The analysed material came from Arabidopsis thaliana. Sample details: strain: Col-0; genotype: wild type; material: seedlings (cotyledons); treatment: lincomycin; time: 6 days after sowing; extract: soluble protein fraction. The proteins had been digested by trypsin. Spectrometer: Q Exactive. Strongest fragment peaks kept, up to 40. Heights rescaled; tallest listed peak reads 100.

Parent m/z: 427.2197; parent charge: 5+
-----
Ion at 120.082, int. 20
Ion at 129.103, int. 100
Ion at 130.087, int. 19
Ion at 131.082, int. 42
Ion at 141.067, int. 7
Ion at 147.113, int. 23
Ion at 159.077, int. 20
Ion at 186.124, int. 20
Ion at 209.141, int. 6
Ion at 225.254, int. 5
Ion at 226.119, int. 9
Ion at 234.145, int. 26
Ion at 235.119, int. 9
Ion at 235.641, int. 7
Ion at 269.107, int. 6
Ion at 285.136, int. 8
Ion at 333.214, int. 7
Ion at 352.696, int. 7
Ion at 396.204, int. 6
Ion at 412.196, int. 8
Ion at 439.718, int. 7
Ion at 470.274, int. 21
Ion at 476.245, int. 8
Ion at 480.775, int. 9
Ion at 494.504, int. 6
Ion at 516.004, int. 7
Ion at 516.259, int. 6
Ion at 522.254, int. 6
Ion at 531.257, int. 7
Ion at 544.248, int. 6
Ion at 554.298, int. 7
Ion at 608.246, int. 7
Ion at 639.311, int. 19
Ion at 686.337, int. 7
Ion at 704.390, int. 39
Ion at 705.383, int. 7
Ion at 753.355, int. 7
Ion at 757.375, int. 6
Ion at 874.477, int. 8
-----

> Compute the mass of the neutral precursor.
2131.062 Da, where the mass equals 5 times (m/z − 1.00728).

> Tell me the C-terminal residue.
Residue: lysine (K).

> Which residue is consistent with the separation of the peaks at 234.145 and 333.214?
The separation is 99.069, consistent with valine (V) at residue mass 99.068.

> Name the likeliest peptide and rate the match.
ASADKFHHMFAGKPHHVSK
Probability correct: 99%

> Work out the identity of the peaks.
129.103 y1-H2O+
131.082 a2+
704.390 y6+
234.145 y2+
147.113 y1+
470.274 y4+
159.077 b2+
186.124 internal-GK
120.082 F immonium
130.087 y1-NH3+
480.775 y9++
235.119 internal-PH
285.136 internal-FH
333.214 y3+
141.067 b2-H2O+
235.641 y4++
352.696 y6++
757.375 b7+
269.107 internal-HM

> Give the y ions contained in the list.
y1, y2, y3, y4, y6 and y9.